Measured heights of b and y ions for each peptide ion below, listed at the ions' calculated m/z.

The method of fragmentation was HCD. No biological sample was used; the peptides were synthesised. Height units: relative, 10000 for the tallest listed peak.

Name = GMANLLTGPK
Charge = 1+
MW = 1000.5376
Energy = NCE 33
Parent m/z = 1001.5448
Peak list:
[147.11]=300 y1
[189.07]=800 b2
[244.17]=2200 y2
[260.11]=700 b3
[301.19]=5298 y3
[374.15]=1700 b4
[402.23]=10000 y4
[487.23]=2700 b5
[515.32]=4700 y5
[600.32]=700 b6
[628.40]=1700 y6
[701.37]=600 b7
[742.45]=1200 y7
[758.39]=500 b8
[813.48]=1200 y8

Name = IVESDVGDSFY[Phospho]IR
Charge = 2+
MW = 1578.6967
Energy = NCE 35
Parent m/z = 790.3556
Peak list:
[175.12]=3601 y1
[213.16]=5098 b2
[288.20]=400 y2
[342.20]=600 b3
[531.23]=600 y3
[544.26]=500 b5
[678.30]=1100 y4
[765.33]=8398 y5
[880.36]=2200 y6
[937.38]=10000 y7
[1036.45]=4700 y8
[1151.48]=1801 y9
[1238.51]=3101 y10
[1367.55]=600 y11

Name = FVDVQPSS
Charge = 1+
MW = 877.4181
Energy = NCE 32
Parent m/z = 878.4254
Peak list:
[193.08]=1500 y2
[247.14]=2800 b2
[290.13]=3601 y3
[362.17]=10000 b3
[418.19]=800 y4
[461.24]=2100 b4
[589.30]=800 b5

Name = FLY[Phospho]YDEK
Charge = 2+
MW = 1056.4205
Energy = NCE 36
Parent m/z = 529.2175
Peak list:
[147.11]=4399 y1
[261.16]=3401 b2
[276.16]=8398 y2
[391.18]=5298 y3
[455.68]=500 y6(2+)
[504.19]=3601 b3
[554.25]=4600 y4
[667.25]=100 b4
[782.28]=400 b5
[797.28]=10000 y5
[910.36]=4900 y6

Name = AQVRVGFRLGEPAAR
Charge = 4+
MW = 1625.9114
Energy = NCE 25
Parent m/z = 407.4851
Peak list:
[200.10]=600 b2
[207.63]=600 y4(2+)
[246.16]=300 y2
[317.19]=300 y3
[405.23]=100 b11(3+)
[414.25]=600 y4
[443.59]=500 y12(3+)
[476.61]=10000 y13(3+)
[508.79]=100 y9(2+)
[519.30]=5000 y14(3+)
[537.30]=400 y10(2+)
[586.83]=200 y11(2+)
[607.34]=1100 b11(2+)

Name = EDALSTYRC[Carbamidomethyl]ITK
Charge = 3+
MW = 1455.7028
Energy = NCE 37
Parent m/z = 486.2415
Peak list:
[147.11]=5801 y1
[245.08]=1300 b2
[248.16]=4700 y2
[316.11]=200 b3
[339.19]=100 y5(2+)
[361.24]=200 y3
[420.72]=1100 y6(2+)
[471.25]=2200 y7(2+)
[514.76]=10000 y8(2+)
[521.28]=600 y4
[571.31]=2900 y9(2+)
[606.82]=600 y10(2+)
[677.38]=1200 y5
[840.44]=2700 y6
[941.49]=2000 y7
[1028.52]=4600 y8
[1141.60]=200 y9

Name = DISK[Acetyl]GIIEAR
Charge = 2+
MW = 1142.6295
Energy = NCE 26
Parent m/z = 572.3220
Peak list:
[175.12]=300 y1
[229.12]=2400 b2
[246.16]=1100 y2
[316.15]=400 b3
[375.20]=1700 y3
[414.75]=1100 y7(2+)
[458.27]=5498 y8(2+)
[486.26]=200 b4
[488.28]=2800 y4
[514.81]=200 y9(2+)
[543.28]=600 b5
[601.37]=1100 y5
[656.36]=500 b6
[658.39]=10000 y6
[769.45]=200 b7
[828.49]=2000 y7
[898.49]=100 b8
[915.53]=6602 y8